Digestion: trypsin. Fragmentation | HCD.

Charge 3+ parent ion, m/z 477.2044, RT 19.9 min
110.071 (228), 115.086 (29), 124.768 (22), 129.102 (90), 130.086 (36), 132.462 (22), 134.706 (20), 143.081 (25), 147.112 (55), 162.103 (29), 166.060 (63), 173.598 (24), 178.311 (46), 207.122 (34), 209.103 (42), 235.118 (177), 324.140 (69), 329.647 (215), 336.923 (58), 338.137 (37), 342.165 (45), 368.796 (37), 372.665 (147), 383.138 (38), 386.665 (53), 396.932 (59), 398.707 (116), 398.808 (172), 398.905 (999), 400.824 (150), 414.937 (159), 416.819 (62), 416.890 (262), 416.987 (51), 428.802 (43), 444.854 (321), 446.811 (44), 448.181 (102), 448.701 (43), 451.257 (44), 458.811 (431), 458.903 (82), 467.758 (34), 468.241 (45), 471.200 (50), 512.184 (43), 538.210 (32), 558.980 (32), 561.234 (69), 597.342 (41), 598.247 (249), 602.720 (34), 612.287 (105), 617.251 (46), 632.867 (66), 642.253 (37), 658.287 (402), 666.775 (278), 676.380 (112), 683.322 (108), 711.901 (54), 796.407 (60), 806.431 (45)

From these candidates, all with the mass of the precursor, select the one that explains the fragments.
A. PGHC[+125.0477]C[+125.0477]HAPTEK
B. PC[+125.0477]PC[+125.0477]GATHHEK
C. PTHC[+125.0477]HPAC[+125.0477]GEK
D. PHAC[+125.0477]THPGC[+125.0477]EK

PHAC[+125.0477]THPGC[+125.0477]EK, candidate D.

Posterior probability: 99%
Explained peaks: 110.071 imm H; 129.102 y1-H2O; 130.086 y1-NH3; 147.112 y1; 207.122 a2; 235.118 b2; 329.647 y5^2+; 383.138 internal PGC[+125.0477]; 386.665 b6^2+; 444.854 y10^3+; 448.701 y7^2+; 471.200 prec-H2O^3+; 512.184 internal PGC[+125.0477]E; 538.210 internal HAC[+125.0477]T; 561.234 y4; 598.247 y9^2+; 617.251 b5-H2O; 642.253 b10^2+; 658.287 y5; 666.775 y10^2+